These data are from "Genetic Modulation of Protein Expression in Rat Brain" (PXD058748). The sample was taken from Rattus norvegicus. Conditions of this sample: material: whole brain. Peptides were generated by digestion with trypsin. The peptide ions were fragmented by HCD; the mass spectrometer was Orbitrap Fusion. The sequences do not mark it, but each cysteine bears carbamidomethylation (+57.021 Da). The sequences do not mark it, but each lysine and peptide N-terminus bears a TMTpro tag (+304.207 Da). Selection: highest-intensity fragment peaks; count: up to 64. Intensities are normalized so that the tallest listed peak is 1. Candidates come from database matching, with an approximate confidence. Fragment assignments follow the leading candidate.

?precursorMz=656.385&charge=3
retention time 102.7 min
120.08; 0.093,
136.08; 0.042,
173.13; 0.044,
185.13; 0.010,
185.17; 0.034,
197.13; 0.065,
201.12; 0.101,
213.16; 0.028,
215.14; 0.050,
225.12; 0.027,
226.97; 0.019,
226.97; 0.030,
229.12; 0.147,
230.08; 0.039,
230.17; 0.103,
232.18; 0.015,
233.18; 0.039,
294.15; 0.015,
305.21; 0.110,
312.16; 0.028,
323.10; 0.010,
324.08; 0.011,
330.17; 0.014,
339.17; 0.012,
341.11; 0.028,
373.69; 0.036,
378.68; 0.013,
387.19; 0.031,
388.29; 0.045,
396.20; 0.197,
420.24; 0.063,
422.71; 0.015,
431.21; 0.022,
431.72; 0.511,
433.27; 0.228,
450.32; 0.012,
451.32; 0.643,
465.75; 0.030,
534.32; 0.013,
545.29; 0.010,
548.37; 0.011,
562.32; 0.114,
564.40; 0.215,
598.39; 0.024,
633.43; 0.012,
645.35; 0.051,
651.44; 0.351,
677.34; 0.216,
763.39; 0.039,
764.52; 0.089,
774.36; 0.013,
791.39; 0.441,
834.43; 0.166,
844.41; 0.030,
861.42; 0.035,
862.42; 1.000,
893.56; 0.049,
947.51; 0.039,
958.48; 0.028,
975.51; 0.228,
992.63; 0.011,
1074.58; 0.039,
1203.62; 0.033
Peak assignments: 451.32 is y(1)+, 564.40 is y(2)+, 651.44 is y(3)+, 764.52 is y(4)+, 893.56 is y(5)+, 992.63 is y(6)+, 433.27 is b(1)+, 562.32 is b(2)+, 677.34 is b(3)+, 791.39 is b(4)+, 862.42 is b(5)+, 975.51 is b(6)+, 1074.58 is b(7)+, 1203.62 is b(8)+, 633.43 is y(3)-H2O+, 545.29 is b(2)-NH3+, 774.36 is b(4)-NH3+, 844.41 is b(5)-H2O+, 958.48 is b(6)-NH3+, 534.32 is a(2)+, 763.39 is a(4)+, 834.43 is a(5)+, 947.51 is a(6)+, 173.13 is internal IS-CO, 185.13 is internal AI, 185.17 is internal IV-CO, 201.12 is internal IS, 213.16 is internal IV, 229.12 is internal VE, 230.08 is internal DN, 312.16 is internal EIS-H2O, 330.17 is internal EIS, 305.21 is intact tag
Top candidate: QEDNAIVEISLK
Probability: 0.99
Molecular formula: C74[13C]14H149N17[15N]4O28
Matched intensity: 73%
Protein: Tetratricopeptide repeat protein 19, mitochondrial (Ttc19, D4A6D7)
Residues: 164-175
Protein's organism: Rattus norvegicus
Measured neutral mass: 1966.133 Da
Residues the ladder does not order: none